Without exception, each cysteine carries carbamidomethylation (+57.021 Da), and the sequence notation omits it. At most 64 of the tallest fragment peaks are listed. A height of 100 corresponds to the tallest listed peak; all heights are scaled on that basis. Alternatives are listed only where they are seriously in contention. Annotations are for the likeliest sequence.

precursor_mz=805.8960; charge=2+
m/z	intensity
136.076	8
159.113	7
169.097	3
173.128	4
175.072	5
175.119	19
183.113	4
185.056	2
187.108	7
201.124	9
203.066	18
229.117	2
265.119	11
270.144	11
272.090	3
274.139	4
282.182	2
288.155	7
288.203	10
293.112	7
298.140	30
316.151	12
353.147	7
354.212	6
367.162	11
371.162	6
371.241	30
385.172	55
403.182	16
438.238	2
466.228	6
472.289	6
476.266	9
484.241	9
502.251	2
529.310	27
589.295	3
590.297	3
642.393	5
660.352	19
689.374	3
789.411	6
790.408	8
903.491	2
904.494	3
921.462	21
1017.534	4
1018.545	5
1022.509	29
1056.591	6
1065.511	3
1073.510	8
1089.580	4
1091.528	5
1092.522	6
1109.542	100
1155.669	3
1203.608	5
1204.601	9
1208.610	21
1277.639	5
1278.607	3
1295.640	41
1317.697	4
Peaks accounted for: y1+ (175.119) | y3+ (371.241) | y4+ (472.289) | y5+ (529.310) | y6+ (660.352) | y8+ (921.462) | y9+ (1022.509) | y10+ (1109.542) | y11+ (1208.610) | y12+ (1295.640) | b2+ (203.066) | b3+ (316.151) | b4+ (403.182) | b5+ (502.251) | y3-NH3+ (354.212) | y7-H2O+ (789.411) | y10-H2O+ (1091.528) | y10-NH3+ (1092.522) | y12-H2O+ (1277.639) | y12-NH3+ (1278.607) | b2-H2O+ (185.056) | b3-H2O+ (298.140) | b4-H2O+ (385.172) | b5-H2O+ (484.241) | a2+ (175.072) | a3+ (288.155) | SV-CO internal (159.113) | SV-H2O internal (169.097) | SI-CO internal (173.128) | SI-H2O internal (183.113) | SV internal (187.108) | SI internal (201.124) | SVS internal (274.139)
Best candidate: DSISVSTNFMGTPVR (99%)
PTMs: none | Elemental formula: C68H111N19O24S | Calculated monoisotopic mass: 1609.7770 Da | Precursor error: +0.3 ppm | From protein: GTPase Der (der, A1B4S0) | Location: 235-249 | Organism: Paracoccus denitrificans | Order not shown by the fragments: D1-S2, N8-F9, P13-V14

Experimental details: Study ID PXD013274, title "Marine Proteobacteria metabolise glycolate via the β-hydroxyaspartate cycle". The analysed material came from Paracoccus denitrificans PD1222. Sample conditions: strain: PD1222; material: cells; time: mid-exponential phase; extract: SDS lysate, tryptic peptides (SP3). The protein sample was treated with trypsin for digestion. Measured on Q Exactive.